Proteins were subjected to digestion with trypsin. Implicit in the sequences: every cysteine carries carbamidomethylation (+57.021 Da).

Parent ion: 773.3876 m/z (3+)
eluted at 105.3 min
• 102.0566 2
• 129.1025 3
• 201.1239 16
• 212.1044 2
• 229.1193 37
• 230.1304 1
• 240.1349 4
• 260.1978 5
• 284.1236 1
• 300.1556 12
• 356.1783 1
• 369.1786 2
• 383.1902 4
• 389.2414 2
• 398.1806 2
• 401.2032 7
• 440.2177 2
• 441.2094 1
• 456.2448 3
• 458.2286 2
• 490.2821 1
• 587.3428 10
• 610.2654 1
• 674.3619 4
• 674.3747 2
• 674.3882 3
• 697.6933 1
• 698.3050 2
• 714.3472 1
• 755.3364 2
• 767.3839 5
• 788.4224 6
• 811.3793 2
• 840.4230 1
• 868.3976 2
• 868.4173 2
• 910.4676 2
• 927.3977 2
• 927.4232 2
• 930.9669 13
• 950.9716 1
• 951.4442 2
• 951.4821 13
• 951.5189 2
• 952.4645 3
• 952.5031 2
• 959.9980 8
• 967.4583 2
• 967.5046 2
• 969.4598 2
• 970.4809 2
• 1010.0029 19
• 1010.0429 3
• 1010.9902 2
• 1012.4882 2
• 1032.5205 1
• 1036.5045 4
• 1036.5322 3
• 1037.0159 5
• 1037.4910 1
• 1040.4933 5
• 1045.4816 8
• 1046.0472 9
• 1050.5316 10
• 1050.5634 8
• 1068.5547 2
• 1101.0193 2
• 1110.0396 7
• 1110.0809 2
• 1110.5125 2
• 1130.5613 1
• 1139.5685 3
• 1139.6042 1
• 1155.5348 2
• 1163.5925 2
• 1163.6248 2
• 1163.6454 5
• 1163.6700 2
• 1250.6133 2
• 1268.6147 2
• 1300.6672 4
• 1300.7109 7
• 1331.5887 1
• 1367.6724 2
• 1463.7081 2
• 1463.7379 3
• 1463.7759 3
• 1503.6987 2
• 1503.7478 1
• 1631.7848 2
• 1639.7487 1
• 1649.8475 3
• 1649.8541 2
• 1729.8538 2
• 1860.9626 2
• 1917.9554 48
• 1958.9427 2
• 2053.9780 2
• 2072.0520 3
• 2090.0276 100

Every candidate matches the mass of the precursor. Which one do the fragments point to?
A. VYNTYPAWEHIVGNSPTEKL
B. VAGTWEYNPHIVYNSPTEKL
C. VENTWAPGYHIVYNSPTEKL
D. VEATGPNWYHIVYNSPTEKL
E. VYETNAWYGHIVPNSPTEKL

D - VEATGPNWYHIVYNSPTEKL.

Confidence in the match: 99%
Peak labels:
* 260.1978 = y2
* 389.2414 = y3
* 490.2821 = y4
* 587.3428 = y5
* 674.3747 = y6
* 788.4224 = y7
* 951.4821 = y8
* 1050.5316 = y9
* 1163.6248 = y10
* 1300.7109 = y11
* 1463.7379 = y12
* 1649.8475 = y13
* 1860.9626 = y15
* 930.9669 = y15^2
* 1917.9554 = y16
* 1010.0029 = y17^2
* 2090.0276 = y18
* 1110.0396 = y19^2
* 229.1193 = b2
* 300.1556 = b3
* 401.2032 = b4
* 458.2286 = b5
* 1155.5348 = b10
* 1268.6147 = b11
* 1367.6724 = b12
* 1032.5205 = y9-H2O
* 950.9716 = y16-NH3^2
* 2072.0520 = y18-H2O
* 1036.5045 = y18-H2O^2
* 1037.0159 = y18-NH3^2
* 1101.0193 = y19-H2O^2
* 383.1902 = b4-H2O
* 440.2177 = b5-H2O
* 1250.6133 = b11-H2O
* 201.1239 = a2
* 767.3839 = precursor-H2O^3
* 212.1044 = internal-PN
* 398.1806 = internal-PNW
* 456.2448 = internal-PTEK
* 698.3050 = internal-PNWYH
* 102.0566 = imm. E